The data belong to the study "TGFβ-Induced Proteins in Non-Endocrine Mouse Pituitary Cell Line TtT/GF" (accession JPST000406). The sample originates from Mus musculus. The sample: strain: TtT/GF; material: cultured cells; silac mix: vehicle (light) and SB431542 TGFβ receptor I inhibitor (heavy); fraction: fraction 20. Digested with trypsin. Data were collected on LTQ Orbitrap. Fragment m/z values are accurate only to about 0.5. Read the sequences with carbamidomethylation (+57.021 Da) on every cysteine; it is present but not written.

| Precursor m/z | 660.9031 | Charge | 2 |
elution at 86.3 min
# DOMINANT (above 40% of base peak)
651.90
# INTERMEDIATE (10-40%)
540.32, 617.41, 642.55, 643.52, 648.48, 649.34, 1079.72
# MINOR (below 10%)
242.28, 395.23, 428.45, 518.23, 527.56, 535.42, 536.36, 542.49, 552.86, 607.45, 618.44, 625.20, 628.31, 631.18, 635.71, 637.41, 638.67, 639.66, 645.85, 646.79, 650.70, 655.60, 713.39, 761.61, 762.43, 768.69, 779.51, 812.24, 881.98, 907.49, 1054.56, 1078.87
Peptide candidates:
- QLPTLILFQGGK(+6) | 0.99
PTMs: a heavy SILAC label on K12
Elemental formula: C56[13C]6H103N15O16
Matched intensity: 66%
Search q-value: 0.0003
Stretches of unproven order: Q1-L2, P3-L5, Q9-K12
Fragment matches: 395.23: y4, 542.49: y5, 655.60: y6, 768.69: y7, 1079.72: y10, 540.32: y10^2, 242.28: b2, 779.51: b7, 535.42: b5-H2O, 536.36: b5-NH3, 648.48: b6-H2O, 649.34: b6-NH3, 761.61: b7-H2O, 651.90: p-H2O^2